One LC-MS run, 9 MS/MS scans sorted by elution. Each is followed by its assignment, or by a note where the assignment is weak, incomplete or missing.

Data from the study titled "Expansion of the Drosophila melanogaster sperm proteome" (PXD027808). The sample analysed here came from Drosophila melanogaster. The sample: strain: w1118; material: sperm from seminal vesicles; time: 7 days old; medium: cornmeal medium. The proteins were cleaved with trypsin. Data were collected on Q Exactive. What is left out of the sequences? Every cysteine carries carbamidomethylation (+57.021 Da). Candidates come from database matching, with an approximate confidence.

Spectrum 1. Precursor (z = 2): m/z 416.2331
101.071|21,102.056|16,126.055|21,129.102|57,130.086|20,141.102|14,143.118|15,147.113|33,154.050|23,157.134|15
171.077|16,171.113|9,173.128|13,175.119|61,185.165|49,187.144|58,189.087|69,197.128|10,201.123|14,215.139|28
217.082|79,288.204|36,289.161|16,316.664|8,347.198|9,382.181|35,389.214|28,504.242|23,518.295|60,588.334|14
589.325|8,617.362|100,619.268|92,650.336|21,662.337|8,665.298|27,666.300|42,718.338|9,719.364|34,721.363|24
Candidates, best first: {"TIIDGQGK": 0.85}
Formula: C35H62N10O13 | Matched intensity: 23% | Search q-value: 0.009 | Source protein: Apolipophorins (apolpp, Q9V496)
Identified fragments:
101.071|21 "imm Q",102.056|16 "unassigned",126.055|21 "unassigned",129.102|57 "y1-H2O",130.086|20 "y1-NH3",141.102|14 "unassigned",143.118|15 "unassigned",147.113|33 "y1",154.050|23 "unassigned",157.134|15 "unassigned"
171.077|16 "unassigned",171.113|9 "unassigned",173.128|13 "unassigned",175.119|61 "unassigned",185.165|49 "unassigned",187.144|58 "a2",189.087|69 "unassigned",197.128|10 "b2-H2O",201.123|14 "unassigned",215.139|28 "b2"
217.082|79 "unassigned",288.204|36 "unassigned",289.161|16 "unassigned",316.664|8 "unassigned",347.198|9 "unassigned",382.181|35 "unassigned",389.214|28 "y4",504.242|23 "y5",518.295|60 "unassigned",588.334|14 "unassigned"
589.325|8 "unassigned",617.362|100 "unassigned",619.268|92 "unassigned",650.336|21 "unassigned",662.337|8 "unassigned",665.298|27 "unassigned",666.300|42 "unassigned",718.338|9 "unassigned",719.364|34 "unassigned",721.363|24 "unassigned"

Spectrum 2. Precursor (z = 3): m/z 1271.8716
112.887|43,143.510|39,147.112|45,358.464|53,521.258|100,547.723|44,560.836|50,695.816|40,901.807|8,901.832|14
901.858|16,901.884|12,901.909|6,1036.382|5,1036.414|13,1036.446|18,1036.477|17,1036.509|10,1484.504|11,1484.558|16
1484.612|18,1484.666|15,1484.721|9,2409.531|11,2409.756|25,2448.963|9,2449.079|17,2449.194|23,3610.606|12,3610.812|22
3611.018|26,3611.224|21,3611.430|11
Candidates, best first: unknown

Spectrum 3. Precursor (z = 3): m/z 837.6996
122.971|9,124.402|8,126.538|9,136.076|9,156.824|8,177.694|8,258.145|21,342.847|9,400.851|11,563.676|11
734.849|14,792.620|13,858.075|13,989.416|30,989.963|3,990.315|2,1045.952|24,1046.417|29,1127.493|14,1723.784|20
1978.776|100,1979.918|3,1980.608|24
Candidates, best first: {"TGVYIGVSNSETEQHWCSDADR": 0.60}
Identified fragments:
122.971|9 "unassigned",124.402|8 "unassigned",126.538|9 "unassigned",136.076|9 "imm Y",156.824|8 "unassigned",177.694|8 "unassigned",258.145|21 "b3",342.847|9 "unassigned",400.851|11 "unassigned",563.676|11 "unassigned"
734.849|14 "unassigned",792.620|13 "unassigned",858.075|13 "unassigned",989.416|30 "y17++",989.963|3 "unassigned",990.315|2 "unassigned",1045.952|24 "y18++",1046.417|29 "y8",1127.493|14 "y19++",1723.784|20 "unassigned"
1978.776|100 "unassigned",1979.918|3 "unassigned",1980.608|24 "unassigned"

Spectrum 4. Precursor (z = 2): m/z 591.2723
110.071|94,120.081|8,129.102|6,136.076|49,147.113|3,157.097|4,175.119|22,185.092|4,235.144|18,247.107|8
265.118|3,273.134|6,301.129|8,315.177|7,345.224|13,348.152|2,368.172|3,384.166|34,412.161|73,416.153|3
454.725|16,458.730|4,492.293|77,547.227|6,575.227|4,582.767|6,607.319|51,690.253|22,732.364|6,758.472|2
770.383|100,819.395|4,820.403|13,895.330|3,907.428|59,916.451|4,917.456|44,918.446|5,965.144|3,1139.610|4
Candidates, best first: {"[-17.0265]-QYHYDFGLR": 0.99}
Formula: C56H72N14O15 | Matched intensity: 72% | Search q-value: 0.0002
Identified fragments:
110.071|94 "imm H",120.081|8 "imm F",129.102|6 "unassigned",136.076|49 "imm Y",147.113|3 "unassigned",157.097|4 "unassigned",175.119|22 "y1",185.092|4 "unassigned",235.144|18 "unassigned",247.107|8 "a2"
265.118|3 "unassigned",273.134|6 "int YH-CO",301.129|8 "int YH",315.177|7 "unassigned",345.224|13 "y3",348.152|2 "unassigned",368.172|3 "unassigned",384.166|34 "a3",412.161|73 "b3",416.153|3 "int HYD"
454.725|16 "unassigned",458.730|4 "unassigned",492.293|77 "y4",547.227|6 "a4",575.227|4 "b4",582.767|6 "unassigned",607.319|51 "y5",690.253|22 "b5",732.364|6 "unassigned",758.472|2 "unassigned"
770.383|100 "y6",819.395|4 "unassigned",820.403|13 "unassigned",895.330|3 "unassigned",907.428|59 "unassigned",916.451|4 "unassigned",917.456|44 "unassigned",918.446|5 "unassigned",965.144|3 "unassigned",1139.610|4 "unassigned"

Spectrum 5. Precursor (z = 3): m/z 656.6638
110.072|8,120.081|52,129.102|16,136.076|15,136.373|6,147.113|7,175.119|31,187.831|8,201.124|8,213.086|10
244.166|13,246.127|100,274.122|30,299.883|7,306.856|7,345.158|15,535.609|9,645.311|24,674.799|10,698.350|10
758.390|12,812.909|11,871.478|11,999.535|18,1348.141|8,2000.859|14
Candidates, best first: {"CIAPDANNLQLIFAHDR": 0.90}
Formula: C85H134N26O26S | Matched intensity: 68% | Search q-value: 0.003
Identified fragments:
110.072|8 "imm H",120.081|52 "imm F",129.102|16 "unassigned",136.076|15 "unassigned",136.373|6 "unassigned",147.113|7 "unassigned",175.119|31 "y1",187.831|8 "unassigned",201.124|8 "unassigned",213.086|10 "int PD"
244.166|13 "unassigned",246.127|100 "a2",274.122|30 "b2",299.883|7 "unassigned",306.856|7 "unassigned",345.158|15 "b3",535.609|9 "unassigned",645.311|24 "y5",674.799|10 "unassigned",698.350|10 "unassigned"
758.390|12 "y6",812.909|11 "unassigned",871.478|11 "y7",999.535|18 "y8",1348.141|8 "unassigned",2000.859|14 "unassigned"

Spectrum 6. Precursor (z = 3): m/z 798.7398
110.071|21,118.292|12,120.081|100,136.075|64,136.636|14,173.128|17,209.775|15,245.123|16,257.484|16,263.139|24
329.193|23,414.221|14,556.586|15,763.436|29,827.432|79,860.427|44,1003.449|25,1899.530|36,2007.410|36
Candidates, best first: no peptide assigned

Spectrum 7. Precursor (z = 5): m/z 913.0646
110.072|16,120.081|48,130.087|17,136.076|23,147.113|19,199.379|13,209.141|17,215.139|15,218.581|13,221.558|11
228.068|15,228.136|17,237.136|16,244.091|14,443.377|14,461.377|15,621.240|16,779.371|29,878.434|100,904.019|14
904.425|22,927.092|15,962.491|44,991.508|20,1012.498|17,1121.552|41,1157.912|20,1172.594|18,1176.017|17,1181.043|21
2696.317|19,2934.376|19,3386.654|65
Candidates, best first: unassigned

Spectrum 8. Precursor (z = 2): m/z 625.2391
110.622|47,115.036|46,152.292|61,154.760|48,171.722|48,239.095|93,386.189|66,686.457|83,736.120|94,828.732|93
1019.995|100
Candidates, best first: not identified

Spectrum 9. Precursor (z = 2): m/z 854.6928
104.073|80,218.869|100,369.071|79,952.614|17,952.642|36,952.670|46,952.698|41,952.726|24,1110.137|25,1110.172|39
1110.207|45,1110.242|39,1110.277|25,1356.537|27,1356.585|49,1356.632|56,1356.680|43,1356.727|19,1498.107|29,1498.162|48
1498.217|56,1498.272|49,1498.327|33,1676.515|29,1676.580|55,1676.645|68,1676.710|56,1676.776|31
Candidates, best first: unknown